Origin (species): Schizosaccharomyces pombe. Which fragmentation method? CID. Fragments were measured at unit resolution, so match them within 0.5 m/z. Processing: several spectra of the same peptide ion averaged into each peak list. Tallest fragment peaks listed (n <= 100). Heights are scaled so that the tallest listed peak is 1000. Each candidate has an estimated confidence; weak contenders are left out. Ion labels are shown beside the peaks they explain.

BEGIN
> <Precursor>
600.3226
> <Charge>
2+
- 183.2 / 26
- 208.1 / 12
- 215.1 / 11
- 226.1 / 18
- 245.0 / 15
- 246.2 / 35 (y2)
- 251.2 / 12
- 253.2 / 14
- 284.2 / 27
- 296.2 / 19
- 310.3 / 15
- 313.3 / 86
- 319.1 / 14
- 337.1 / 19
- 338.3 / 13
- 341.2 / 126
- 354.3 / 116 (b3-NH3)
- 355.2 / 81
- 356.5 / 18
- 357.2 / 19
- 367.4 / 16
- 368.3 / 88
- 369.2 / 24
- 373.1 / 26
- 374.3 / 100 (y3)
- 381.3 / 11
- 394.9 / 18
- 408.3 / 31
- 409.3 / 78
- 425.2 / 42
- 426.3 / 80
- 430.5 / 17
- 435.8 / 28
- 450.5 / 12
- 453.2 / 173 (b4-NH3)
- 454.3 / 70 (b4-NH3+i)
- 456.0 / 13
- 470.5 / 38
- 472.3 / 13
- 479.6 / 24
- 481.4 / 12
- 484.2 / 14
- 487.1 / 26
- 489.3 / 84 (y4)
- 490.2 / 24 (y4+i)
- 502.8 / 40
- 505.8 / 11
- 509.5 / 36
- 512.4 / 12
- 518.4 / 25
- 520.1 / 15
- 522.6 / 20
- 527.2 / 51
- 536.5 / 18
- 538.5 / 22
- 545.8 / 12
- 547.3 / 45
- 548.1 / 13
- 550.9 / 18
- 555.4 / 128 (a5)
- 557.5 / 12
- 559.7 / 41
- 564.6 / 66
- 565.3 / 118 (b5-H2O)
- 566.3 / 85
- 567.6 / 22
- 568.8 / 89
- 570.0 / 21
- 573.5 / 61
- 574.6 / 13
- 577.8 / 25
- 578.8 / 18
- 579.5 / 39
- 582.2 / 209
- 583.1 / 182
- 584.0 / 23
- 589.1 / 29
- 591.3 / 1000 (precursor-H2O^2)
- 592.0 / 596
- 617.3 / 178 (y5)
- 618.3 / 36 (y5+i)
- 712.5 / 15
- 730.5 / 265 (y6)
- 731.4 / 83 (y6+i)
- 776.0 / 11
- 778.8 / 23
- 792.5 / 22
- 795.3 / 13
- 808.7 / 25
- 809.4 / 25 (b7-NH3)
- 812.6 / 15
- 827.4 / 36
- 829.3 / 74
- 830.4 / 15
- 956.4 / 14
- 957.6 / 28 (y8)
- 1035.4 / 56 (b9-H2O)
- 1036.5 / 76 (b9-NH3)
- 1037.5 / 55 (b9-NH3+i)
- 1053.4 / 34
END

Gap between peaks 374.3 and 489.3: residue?
The residue mass of aspartate (D) is 115.0, which matches the gap of 115.0.

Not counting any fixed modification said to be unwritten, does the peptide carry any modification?
No modification to report.

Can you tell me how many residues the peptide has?
10 amino acid residues.

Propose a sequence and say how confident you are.
QNQVLQDQVK (confident)

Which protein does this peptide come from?
Nucleoporin alm1 (alm1, Q9UTK5), residues 1531 to 1540.

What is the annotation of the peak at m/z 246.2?
The signal at m/z 246.2 is annotated y2: the last 2 residues (VK), charge 1+.

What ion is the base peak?
m/z 591.3 represents precursor-H2O^2, namely the whole peptide after loss of water.